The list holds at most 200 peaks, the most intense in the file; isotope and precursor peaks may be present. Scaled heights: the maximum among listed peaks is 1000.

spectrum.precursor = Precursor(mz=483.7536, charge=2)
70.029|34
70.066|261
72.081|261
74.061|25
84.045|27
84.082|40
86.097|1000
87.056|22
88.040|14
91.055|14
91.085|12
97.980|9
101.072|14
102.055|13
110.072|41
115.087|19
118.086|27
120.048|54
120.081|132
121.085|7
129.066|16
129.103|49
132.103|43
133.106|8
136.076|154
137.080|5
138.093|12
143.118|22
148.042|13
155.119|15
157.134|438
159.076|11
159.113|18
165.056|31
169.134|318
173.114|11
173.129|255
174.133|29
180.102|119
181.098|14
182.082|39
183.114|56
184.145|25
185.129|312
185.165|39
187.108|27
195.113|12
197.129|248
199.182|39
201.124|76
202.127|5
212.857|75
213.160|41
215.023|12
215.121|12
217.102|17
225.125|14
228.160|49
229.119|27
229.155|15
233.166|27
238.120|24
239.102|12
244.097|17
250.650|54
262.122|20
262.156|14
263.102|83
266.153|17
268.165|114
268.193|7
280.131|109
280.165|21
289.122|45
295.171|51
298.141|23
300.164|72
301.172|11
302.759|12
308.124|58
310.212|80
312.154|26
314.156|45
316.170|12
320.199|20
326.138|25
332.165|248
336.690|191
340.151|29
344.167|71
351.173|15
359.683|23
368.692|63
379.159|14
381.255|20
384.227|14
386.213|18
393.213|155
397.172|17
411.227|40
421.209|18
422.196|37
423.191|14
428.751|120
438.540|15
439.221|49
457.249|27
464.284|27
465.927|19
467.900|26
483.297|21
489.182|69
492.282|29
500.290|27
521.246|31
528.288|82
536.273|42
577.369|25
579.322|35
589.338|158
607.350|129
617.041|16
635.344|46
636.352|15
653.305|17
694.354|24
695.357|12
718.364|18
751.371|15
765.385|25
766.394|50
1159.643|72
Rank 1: LSMVPGSYI
Confidence in the match: confident, 99%
Close rivals: none in contention
Intensity explained: 36% | Cleavages seen: 6 of 8 | Source protein: Uncharacterized protein C16orf78 (C16orf78, Q8WTQ4) | Organism: Homo sapiens | Observed mass: 965.493 Da | Residues whose order the peaks leave open: L1-S2, G6-S7
Peak annotations: [(132.10, "y1"), (295.17, "y2"), (439.22, "y4"), (536.27, "y5"), (635.34, "y6"), (766.39, "y7"), (201.12, "b2"), (332.17, "b3"), (528.29, "b5"), (421.21, "y4-H2O"), (183.11, "b2-H2O"), (314.16, "b3-H2O"), (173.13, "a2"), (500.29, "a5"), (308.12, "internal-GSY"), (70.07, "immonium P"), (72.08, "immonium V"), (86.10, "immonium L/I"), (136.08, "immonium Y"), (133.11, "y1 iso1"), (137.08, "immonium Y iso1"), (174.13, "a2 iso1"), (202.13, "b2 iso1"), (636.35, "y6 iso1")]

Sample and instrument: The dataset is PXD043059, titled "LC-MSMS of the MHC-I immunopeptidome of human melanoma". Sample origin: Homo sapiens. Sample details: extract: MHC class I immunoprecipitated peptides. Which protease was used? None; the peptides were measured undigested. Spectra were acquired on orbitrap.